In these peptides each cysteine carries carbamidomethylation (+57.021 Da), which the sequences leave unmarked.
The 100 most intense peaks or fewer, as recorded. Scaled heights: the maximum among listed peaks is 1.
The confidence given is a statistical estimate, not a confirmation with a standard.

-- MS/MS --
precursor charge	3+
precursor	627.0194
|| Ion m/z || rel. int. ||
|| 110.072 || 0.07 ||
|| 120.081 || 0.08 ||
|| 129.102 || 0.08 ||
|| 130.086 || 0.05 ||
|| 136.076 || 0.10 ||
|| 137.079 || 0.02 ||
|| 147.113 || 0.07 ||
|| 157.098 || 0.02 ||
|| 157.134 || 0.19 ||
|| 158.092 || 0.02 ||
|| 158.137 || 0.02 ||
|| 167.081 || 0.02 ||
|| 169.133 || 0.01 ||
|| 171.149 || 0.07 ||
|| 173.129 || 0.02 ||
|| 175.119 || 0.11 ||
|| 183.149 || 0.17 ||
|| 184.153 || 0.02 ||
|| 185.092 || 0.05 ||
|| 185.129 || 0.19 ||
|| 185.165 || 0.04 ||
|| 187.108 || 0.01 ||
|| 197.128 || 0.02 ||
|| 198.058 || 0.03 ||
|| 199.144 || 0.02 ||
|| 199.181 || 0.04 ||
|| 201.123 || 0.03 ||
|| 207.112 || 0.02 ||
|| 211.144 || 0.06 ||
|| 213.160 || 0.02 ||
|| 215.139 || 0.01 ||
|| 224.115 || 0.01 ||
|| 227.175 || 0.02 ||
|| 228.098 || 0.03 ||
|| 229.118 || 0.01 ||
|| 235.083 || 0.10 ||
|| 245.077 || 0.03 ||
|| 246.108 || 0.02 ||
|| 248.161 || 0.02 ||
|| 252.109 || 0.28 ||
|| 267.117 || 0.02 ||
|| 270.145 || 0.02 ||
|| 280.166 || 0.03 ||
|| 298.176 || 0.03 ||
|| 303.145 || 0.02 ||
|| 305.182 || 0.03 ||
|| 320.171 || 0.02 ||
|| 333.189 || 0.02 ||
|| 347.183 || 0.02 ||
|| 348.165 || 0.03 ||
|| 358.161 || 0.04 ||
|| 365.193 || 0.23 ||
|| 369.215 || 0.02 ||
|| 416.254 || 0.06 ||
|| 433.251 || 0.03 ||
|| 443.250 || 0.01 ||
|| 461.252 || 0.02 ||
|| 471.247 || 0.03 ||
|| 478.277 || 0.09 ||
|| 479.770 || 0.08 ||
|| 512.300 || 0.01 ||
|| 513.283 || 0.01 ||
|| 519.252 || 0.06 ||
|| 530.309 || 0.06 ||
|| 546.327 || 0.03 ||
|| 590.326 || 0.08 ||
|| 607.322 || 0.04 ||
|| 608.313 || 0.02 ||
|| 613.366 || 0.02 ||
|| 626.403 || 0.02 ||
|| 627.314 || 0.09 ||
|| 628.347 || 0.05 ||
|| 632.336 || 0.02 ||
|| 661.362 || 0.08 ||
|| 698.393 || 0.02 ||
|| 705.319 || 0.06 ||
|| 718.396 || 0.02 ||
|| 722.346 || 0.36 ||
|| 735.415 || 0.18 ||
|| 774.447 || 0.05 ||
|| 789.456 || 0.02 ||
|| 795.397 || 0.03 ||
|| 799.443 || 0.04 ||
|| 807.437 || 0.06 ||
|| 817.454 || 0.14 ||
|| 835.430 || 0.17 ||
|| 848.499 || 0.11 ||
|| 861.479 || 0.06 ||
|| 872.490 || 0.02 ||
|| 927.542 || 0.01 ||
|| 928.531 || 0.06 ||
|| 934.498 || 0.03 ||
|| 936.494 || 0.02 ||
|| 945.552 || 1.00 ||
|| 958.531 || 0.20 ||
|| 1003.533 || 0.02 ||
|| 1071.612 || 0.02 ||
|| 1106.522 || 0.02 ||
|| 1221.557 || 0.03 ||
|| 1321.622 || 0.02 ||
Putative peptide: NHLIEDLVPIYRPATK
Certainty: 0.99
Mods: none; Elemental formula: C86H139N23O24; Theoretical neutral mass: 1878.0363 Da; Precursor neutral mass: 1878.036 Da
Peak labels: 110.072 imm. H, 129.102 y1-H2O+, 130.086 y1-NH3+, 136.076 imm. Y, 137.079 imm. Y M+1, 147.113 y1+, 169.133 internal VP-CO, 183.149 internal PI-CO, 184.153 internal PI-CO M+1, 185.165 internal LV-CO, 197.128 internal VP, 199.181 internal LI-CO, 201.123 internal DL-CO, 211.144 internal PI, 213.160 internal LV, 224.115 a2+, 227.175 internal LI, 229.118 internal DL, 235.083 b2-NH3+, 245.077 internal ED, 248.161 y2+, 252.109 b2+, 270.145 internal PAT, 320.171 internal YR, 347.183 b3-H2O+, 348.165 b3-NH3+, 358.161 internal IED, 365.193 b3+, 416.254 y4+, 461.252 b4-NH3+, 471.247 internal LIED, 478.277 b4+, 530.309 internal PIYR, 607.322 b5+, 705.319 b6-NH3+, 722.346 b6+, 735.415 y6+, 807.437 b14-H2O++, 835.430 b7+, 848.499 y7+, 927.542 y8-H2O+, 928.531 y8-NH3+, 934.498 b8+, 945.552 y8+

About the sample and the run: Species listed for the study: Spodoptera frugiperda and Trichoplusia ni. The proteins had been digested by trypsin. The software merged each recognised isotope cluster into one peak at charge 1.